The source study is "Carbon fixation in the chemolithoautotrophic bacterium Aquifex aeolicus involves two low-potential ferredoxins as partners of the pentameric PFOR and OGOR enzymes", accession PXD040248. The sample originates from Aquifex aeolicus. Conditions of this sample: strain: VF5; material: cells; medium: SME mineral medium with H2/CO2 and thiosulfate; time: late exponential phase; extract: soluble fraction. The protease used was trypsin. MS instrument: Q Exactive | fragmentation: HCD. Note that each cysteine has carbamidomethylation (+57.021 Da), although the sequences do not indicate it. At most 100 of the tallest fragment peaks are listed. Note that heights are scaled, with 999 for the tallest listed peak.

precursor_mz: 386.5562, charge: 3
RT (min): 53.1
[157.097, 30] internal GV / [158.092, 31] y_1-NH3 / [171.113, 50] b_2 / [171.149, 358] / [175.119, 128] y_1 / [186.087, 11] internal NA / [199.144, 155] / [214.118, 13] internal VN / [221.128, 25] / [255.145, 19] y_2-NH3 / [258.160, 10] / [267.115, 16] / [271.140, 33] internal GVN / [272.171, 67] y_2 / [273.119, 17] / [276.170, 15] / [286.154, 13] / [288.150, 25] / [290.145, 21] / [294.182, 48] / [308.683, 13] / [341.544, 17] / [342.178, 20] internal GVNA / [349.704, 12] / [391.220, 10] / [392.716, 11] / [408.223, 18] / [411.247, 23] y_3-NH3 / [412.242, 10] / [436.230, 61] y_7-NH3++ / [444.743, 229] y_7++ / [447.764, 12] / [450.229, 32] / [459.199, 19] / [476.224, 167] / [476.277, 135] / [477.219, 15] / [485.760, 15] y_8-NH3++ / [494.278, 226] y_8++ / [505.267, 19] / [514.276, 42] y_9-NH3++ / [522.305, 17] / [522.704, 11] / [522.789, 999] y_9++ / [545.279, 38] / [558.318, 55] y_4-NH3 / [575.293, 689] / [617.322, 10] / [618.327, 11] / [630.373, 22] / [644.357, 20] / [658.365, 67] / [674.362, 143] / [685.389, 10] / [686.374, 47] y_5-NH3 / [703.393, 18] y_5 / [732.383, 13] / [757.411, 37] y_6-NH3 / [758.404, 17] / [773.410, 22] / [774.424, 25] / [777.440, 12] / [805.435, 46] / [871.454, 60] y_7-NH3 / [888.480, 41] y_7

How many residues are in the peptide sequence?
The peptide is 10 residues long.

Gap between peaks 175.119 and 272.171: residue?
The observed gap, 97.052, agrees with the residue mass of proline (P), 97.053.

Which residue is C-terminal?
R = arginine.

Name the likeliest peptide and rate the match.
- LGVNAQFRPR - confident

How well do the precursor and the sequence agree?
The calculated m/z comes out at 386.5561, for an error of +0.2 ppm.

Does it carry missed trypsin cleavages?
No missed sites.

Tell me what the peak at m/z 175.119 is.
The peak at m/z 175.119 comes from y_1, that is, the last residue (R), charge 1+.